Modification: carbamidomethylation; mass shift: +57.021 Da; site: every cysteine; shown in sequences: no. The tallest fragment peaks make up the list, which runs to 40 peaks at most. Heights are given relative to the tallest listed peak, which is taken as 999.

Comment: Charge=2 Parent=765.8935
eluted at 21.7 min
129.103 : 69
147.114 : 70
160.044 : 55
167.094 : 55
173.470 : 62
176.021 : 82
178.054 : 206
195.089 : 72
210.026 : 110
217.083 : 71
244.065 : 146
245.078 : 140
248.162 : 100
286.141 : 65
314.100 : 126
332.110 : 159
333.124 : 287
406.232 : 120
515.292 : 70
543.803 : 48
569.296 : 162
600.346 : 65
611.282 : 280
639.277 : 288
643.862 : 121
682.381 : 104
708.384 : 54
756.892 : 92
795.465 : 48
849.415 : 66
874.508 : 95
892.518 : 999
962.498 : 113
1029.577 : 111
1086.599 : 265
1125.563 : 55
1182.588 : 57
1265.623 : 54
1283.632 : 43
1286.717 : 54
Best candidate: DESLGHPLLYGTTK [high, 99%]
Mods: none | Molecular formula: C68H107N17O23 | Error: -0.1 ppm | Intensity explained: 81% | From protein: Segregation and condensation protein B (scpB, Q1Q5Y6) | Organism: Kuenenia stuttgartiensis
Peaks accounted for: 129.10: y1-H2O, 147.11: y1, 167.09: internal GH-CO, 195.09: internal GH, 217.08: a2, 245.08: b2, 248.16: y2, 314.10: b3-H2O, 332.11: b3, 406.23: y4, 515.29: y9²⁺, 543.80: y10²⁺, 569.30: y5, 600.35: y11²⁺, 611.28: a6, 639.28: b6, 643.86: y12²⁺, 682.38: y6, 708.38: y13²⁺, 756.89: parent-H2O²⁺, 795.47: y7, 849.42: b8, 874.51: y8-H2O, 892.52: y8, 962.50: b9, 1029.58: y9, 1086.60: y10, 1125.56: b10, 1182.59: b11, 1265.62: b12-H2O, 1283.63: b12, 1286.72: y12

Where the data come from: The analysed material came from Candidatus Kuenenia stuttgartensis. Recorded for this sample: run type: fraction series; strain: CSTR1; material: cell extract; extract: size exclusion fraction F18 (0.5 mL); fraction: F18. Protein cleavage by trypsin. Measured on Orbitrap Fusion (HCD).